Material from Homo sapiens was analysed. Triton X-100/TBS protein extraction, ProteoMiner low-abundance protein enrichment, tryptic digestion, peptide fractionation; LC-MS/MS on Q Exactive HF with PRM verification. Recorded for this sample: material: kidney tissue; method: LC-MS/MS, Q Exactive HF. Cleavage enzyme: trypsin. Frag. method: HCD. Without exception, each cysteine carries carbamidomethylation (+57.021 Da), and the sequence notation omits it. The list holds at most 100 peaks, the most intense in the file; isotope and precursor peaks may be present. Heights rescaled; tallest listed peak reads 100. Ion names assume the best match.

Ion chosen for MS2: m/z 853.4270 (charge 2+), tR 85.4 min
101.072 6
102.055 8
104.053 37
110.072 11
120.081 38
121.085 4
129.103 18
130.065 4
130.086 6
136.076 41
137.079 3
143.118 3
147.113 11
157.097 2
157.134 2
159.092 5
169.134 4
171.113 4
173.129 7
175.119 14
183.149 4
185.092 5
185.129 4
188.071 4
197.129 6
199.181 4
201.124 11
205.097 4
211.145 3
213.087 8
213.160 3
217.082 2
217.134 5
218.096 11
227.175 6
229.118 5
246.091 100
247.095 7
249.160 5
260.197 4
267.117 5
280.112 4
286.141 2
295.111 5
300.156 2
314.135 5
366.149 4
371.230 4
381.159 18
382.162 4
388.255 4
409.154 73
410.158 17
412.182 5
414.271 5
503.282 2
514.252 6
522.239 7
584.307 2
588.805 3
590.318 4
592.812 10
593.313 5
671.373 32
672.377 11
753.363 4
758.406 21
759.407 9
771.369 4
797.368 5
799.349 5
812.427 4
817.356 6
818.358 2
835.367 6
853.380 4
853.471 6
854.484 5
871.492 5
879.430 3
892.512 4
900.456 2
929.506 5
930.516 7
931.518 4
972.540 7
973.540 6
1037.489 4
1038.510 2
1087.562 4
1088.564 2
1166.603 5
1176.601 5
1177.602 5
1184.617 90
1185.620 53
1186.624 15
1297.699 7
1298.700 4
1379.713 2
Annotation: immonium Q at 101.07, immonium M at 104.05, y1-H2O+ at 129.10, y1-NH3+ at 130.09, immonium Y at 136.08, immonium Y 13C at 137.08, y1+ at 147.11, internal SP-CO at 157.10, internal LS-CO at 173.13, internal LP-CO at 183.15, internal SP at 185.09, internal LS at 201.12, internal LP at 211.15, internal PD at 213.09, internal DT at 217.08, a2+ at 218.10, b2+ at 246.09, b2+ 13C at 247.10, y2+ at 260.20, internal MY-CO at 267.12, internal MY at 295.11, internal PDT at 314.14, y3-NH3+ at 371.23, a3+ at 381.16, a3+ 13C at 382.16, y3+ at 388.26, b3+ at 409.15, b3+ 13C at 410.16, internal PADQ at 412.18, y4+ at 503.28, internal PDTLS at 514.25, b4+ at 522.24, y11++ at 592.81, y11++ 13C at 593.31, y6+ at 671.37, y6+ 13C at 672.38, y7+ at 758.41, y7+ 13C at 759.41, b7-H2O+ at 817.36, b7-H2O+ 13C at 818.36, b7+ at 835.37, y8+ at 871.49, y9+ at 972.54, y9+ 13C at 973.54, y10+ at 1087.56, y10+ 13C at 1088.56, y11-H2O+ at 1166.60, y11+ at 1184.62, y11+ 13C at 1185.62, y11+ 13C2 at 1186.62, y12+ at 1297.70, y12+ 13C at 1298.70
Top hit: [Carbamyl]-AMYLPDTLSPADQLK (prob. 99%)
Modified residues: carbamylation on the N-terminus; Calculated mass: 1704.8393 Da; Error: +0.1 ppm; Explained intensity: 75%; Bond coverage: 12 of 14; Taxon: Homo sapiens; Precursor neutral mass: 1704.839 Da